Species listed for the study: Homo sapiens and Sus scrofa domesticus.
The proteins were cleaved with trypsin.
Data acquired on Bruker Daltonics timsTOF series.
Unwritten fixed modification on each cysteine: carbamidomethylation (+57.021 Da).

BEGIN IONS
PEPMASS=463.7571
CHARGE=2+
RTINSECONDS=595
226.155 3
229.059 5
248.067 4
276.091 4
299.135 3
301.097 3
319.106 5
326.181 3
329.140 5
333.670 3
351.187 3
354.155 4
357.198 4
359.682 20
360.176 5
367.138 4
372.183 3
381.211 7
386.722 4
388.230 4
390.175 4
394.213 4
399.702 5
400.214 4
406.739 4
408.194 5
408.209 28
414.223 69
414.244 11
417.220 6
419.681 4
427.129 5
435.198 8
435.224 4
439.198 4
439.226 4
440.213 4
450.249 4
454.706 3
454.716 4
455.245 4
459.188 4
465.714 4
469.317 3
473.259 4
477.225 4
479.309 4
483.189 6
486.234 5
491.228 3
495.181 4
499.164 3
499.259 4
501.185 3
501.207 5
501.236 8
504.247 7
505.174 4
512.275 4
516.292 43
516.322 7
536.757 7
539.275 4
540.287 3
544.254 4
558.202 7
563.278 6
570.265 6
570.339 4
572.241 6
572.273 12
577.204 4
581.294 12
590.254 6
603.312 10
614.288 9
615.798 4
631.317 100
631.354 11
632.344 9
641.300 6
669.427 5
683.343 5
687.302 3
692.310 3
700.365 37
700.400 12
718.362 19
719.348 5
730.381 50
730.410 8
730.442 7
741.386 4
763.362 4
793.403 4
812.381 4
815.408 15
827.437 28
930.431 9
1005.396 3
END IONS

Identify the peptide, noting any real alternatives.
VPVDQVNR 0.99

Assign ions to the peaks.
388.23 y3 | 516.29 y4 | 631.32 y5 | 730.38 y6 | 827.44 y7 | 414.22 y7++ | 539.28 b5 | 499.26 y4-NH3 | 614.29 y5-NH3 | 455.25 p-NH3++ | 440.21 internal PVDQ